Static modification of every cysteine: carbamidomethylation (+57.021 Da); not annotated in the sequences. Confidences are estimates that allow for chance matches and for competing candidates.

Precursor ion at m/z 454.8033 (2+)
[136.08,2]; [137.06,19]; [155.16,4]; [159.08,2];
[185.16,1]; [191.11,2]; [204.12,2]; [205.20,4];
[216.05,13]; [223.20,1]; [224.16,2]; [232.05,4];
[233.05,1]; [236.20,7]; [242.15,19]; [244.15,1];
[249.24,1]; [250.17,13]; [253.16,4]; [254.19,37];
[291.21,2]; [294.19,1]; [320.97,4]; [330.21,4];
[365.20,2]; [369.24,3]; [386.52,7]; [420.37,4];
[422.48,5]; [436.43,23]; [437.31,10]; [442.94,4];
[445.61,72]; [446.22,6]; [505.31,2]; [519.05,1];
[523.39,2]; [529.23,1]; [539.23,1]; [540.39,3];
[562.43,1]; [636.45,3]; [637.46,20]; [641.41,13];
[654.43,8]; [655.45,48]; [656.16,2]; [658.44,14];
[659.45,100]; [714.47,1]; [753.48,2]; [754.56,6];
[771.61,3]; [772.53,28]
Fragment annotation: 659.45 -> y6; 445.61 -> precursor-H2O²⁺; 655.45 -> b6; 254.19 -> y2; 772.53 -> y7; 637.46 -> b6-H2O; 137.06 -> y1-H2O; 641.41 -> y6-H2O; 250.17 -> b2; 236.20 -> y2-H2O; 253.16 -> y4²⁺; 155.16 -> y1; 369.24 -> y3; 540.39 -> b5; 523.39 -> b5-NH3
Candidates, best first:
1. K[+8.0142]LPGK[+8.0142]DVK[+8.0142] (prob. 0.99)
Mods: a heavy SILAC label on K1, a heavy SILAC label on K5 and a heavy SILAC label on K8 | Precursor mass error: +0.4 ppm | Explained intensity: 68% | Bonds covered: 6 of 7 | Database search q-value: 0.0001 | Order not shown by the fragments: P3-G4

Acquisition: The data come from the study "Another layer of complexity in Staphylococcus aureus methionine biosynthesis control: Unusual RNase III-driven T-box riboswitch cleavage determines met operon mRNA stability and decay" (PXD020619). The analysed material came from Staphylococcus aureus subsp. aureus str. Newman. Experimental condition: strain: Newman; material: cells; medium: chemically defined medium without methionine; treatment: methionine addition after methionine deprivation; dose: 10 mM methionine. The digestion used trypsin. The fragment scans are low resolution (about ±0.5 m/z).